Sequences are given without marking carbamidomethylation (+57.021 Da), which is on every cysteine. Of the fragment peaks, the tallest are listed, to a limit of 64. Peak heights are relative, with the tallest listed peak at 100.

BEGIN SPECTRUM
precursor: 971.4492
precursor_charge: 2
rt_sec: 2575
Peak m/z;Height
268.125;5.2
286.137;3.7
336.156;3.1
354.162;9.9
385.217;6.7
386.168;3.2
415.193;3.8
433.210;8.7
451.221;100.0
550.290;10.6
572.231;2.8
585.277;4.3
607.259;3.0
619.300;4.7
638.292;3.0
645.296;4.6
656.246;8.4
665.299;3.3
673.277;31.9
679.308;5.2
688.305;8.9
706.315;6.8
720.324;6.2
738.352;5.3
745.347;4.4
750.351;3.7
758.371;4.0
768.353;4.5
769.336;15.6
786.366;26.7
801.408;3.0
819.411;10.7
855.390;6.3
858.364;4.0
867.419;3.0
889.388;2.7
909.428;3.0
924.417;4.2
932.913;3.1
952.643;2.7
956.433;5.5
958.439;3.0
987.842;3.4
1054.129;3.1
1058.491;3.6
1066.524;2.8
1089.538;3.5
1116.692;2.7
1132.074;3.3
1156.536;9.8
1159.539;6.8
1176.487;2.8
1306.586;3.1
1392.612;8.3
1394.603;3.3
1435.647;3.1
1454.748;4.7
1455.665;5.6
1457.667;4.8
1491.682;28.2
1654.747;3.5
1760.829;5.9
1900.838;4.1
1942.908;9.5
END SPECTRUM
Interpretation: TDADGNVISTTTTDVPTSF (90%)
PTMs: none
Formula: C81H128N20O35
Monoisotopic mass: 1940.8851 Da
Explained intensity: 59%
Cleavages seen: 6 of 18
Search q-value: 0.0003
Protein's organism: Flavobacterium johnsoniae
Termini: one end was not made by the enzyme
Ions assigned: y3-H2O (336.156), y3 (354.162), int(DGNV) (386.168), y4-H2O (433.210), y4 (451.221), y5 (550.290), b7-NH3 (656.246), b7 (673.277), a8 (758.371), b8-H2O (768.353), b8-NH3 (769.336), b8 (786.366), b9-H2O (855.390), y8 (867.419), b10-H2O (956.433), y11 (1156.536), b14 (1392.612), b15 (1491.682)

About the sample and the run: This one is from Flavobacterium johnsoniae. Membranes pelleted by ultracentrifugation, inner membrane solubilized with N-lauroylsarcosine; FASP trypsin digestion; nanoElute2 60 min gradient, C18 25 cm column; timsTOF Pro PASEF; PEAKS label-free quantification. Proteolysis was carried out with trypsin. Analysis was carried out on timsTOF Pro.